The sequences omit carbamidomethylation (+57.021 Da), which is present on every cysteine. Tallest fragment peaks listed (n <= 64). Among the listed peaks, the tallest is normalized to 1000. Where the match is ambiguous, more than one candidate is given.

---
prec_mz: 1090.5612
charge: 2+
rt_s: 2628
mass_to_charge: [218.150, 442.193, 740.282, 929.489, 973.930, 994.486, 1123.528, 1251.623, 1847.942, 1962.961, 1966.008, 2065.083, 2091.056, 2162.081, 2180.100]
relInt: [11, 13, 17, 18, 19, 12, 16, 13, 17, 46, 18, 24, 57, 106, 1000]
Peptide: DVSSALDKLKEFGNTLEDKA (prob. 90%)
PTMs: none | Theoretical neutral mass: 2179.1008 Da | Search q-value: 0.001 | Protein: Apolipoprotein C-I (APOC1, P02654) | Location: 29-48 | Order not shown by the fragments: S3-L9, F12-E17
Matched peaks: parent (2180.100); b19 (2091.056); b18 (1962.961); y19 (2065.083); b9 (929.489); y18 (1966.008); b17 (1847.942); y10 (1123.528); y11 (1251.623); b5-H2O (442.193); y9 (994.486); y2 (218.150)

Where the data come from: Organism of origin: Homo sapiens. Sample conditions: material: serum. Digestion: none; peptides measured without protease treatment. Spectra from Q Exactive.